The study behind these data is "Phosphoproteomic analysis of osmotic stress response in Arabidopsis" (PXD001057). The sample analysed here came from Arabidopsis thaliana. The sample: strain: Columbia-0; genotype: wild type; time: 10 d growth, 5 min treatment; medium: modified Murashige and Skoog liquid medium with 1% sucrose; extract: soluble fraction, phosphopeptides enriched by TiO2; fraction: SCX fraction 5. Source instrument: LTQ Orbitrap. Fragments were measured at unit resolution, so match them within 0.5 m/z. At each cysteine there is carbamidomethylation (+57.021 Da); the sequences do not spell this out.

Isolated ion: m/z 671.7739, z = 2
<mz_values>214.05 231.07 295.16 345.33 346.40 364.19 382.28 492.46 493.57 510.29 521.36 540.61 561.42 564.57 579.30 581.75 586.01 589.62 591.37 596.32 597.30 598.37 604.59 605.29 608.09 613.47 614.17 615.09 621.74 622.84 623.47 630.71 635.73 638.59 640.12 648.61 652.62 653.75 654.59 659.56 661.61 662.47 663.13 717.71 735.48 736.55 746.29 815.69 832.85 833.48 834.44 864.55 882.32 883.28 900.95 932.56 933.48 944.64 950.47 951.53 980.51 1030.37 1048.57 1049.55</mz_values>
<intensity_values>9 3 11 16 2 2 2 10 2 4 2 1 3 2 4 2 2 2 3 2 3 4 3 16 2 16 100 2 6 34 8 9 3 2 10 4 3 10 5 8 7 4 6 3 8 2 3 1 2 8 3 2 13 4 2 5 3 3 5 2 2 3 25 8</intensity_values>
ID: FM(+15.99)SQSSS(+79.97)FPTK - moderate or FM(+15.99)SQSS(+79.97)SFPTK - very low
The doubt is over which residue is modified.
Interpreted peaks for the leading candidate: 295.16 = b2 | 345.33 = y3 | 382.28 = b3 | 492.46 = y4 | 493.57 = y4 isotope | 510.29 = b4 | 561.42 = y5-H3PO4 | 579.30 = b5-H2O | 597.30 = b5 | 598.37 = y10++ | 622.84 = parent-H3PO4++ | 735.48 = y7-H3PO4 | 736.55 = y7-H3PO4 isotope | 833.48 = y7 | 950.47 = y9-H3PO4 | 951.53 = y9-H3PO4 isotope | 1048.57 = y9 | 1049.55 = y9 isotope